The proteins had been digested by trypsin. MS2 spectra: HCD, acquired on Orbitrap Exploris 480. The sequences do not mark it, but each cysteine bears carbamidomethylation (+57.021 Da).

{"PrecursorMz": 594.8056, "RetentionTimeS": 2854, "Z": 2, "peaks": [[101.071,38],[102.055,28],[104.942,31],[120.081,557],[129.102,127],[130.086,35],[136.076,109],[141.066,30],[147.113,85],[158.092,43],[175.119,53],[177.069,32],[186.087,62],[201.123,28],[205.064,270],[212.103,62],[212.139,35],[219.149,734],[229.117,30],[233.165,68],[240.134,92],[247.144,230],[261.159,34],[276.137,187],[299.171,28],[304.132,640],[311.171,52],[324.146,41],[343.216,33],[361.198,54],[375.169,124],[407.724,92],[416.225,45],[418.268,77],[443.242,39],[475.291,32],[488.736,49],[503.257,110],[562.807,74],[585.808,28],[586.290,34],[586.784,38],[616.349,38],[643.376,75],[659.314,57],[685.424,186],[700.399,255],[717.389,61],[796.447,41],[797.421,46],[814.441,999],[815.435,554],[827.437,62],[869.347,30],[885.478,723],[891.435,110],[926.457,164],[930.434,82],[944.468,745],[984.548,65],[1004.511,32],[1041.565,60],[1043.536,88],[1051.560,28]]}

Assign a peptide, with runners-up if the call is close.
{"M[Oxidation]GVAPTISGPSR": "99%"}

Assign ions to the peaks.
175.119 y1, 416.225 y4, 503.257 y5, 717.389 y7, 814.441 y8, 407.724 y8^2, 885.478 y9, 443.242 y9^2, 984.548 y10, 1041.565 y11, 205.064 b2, 304.132 b3, 375.169 b4, 158.092 y1-NH3, 797.421 y8-NH3, 141.066 b2-CH4SO, 240.134 b3-CH4SO, 311.171 b4-CH4SO, 177.069 a2, 276.137 a3, 562.807 precursor-CH4SO^2, 586.290 precursor-NH3^2, 201.123 IS internal

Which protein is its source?
TldD/PmbA family protein (DWZ32_17205, A0AB37M7E5, Bacteroides intestinalis), residues 328 to 339; the same sequence is also encoded elsewhere (other genes: 2).

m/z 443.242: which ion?
That peak, m/z 443.242, is y9^2: the last 9 residues (APTISGPSR), charge 2+.